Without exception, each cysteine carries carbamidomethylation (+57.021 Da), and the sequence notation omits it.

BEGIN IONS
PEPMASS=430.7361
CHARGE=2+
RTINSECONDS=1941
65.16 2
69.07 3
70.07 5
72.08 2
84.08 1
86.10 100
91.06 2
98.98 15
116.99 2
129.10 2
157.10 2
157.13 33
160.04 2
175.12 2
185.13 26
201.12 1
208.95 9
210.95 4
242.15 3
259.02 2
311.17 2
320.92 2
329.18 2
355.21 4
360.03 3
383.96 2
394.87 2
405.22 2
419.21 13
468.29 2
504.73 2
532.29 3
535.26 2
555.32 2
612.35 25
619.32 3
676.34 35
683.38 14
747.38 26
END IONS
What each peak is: 175.12 y1, 419.21 y3, 532.29 y4, 619.32 y5, 676.34 y6, 747.38 y7, 185.13 b2, 242.15 b3, 329.18 b4, 355.21 y3-CH4SO, 468.29 y4-CH4SO, 555.32 y5-CH4SO, 612.35 y6-CH4SO, 683.38 y7-CH4SO, 311.17 b4-H2O, 157.13 a2, 201.12 int. SL, 70.07 immonium P, 86.10 immonium L/I
ID: IAGSLPM[Oxidation]R, confident
Chemical formula: C36H65N11O11S | Matched intensity: 83% | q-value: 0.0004 | Species: Mus musculus | Stretches of unproven order: P6-M7

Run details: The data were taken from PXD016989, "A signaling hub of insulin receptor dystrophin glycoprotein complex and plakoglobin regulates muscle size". Source organism: Mus musculus. Proteolytic enzyme: trypsin. These are HCD spectra acquired on Q Exactive.